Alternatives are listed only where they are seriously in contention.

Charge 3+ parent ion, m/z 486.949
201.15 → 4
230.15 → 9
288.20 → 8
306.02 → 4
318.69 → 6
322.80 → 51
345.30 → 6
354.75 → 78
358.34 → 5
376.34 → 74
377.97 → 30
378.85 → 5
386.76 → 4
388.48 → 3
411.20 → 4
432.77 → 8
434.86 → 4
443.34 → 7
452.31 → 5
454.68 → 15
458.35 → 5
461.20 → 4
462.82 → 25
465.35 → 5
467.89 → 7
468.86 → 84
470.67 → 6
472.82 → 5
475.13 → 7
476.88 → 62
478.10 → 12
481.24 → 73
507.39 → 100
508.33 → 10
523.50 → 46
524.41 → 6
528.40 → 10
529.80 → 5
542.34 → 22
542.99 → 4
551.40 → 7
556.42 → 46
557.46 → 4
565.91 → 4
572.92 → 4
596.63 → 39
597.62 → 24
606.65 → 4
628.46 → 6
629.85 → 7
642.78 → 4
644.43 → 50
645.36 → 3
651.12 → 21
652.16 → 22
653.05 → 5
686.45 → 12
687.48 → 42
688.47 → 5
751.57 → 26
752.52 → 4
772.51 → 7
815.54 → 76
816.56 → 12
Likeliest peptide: [TMT6plex]-VNLMQHMK[TMT6plex] - 0.99
Matched intensity: 56%
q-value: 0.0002
Protein match: Fanconi anemia group I protein (FANCI, Q9NVI1)
Residues: 1273-1280
Residues whose order the peaks leave open: none
Ion assignments: 322.80 = y3^2; 358.34 = y1-18; 376.34 = y1; 377.97 = y7^3 or y4-18^2; 386.76 = y4^2; 443.34 = b2; 452.31 = y5^2; 476.88 = b6^2; 481.24 = precursor-18^3; 507.39 = y2; 508.33 = y2+i; 528.40 = a3; 542.34 = b7^2; 556.42 = b3; 557.46 = b3+i; 565.91 = y7^2; 644.43 = y3; 645.36 = y3+i; 687.48 = b4; 688.47 = b4+i; 772.51 = y4; 815.54 = b5; 816.56 = b5+i

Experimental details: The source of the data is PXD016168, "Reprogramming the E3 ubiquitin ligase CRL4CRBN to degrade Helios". Species: Homo sapiens. Sample conditions: run type: fraction series; strain: Jurkat; material: cells; health: T-cell acute lymphoblastic leukemia cell line; time: 4 hours; tmt channels: vehicle (DMSO) x3, ALV1 1 µM, ALV2 1 µM; fraction: 21. The digest was prepared with trypsin. MS instrument: Orbitrap Fusion Lumos | fragmentation: CID. MS2 resolution: low (0.5 m/z tolerance).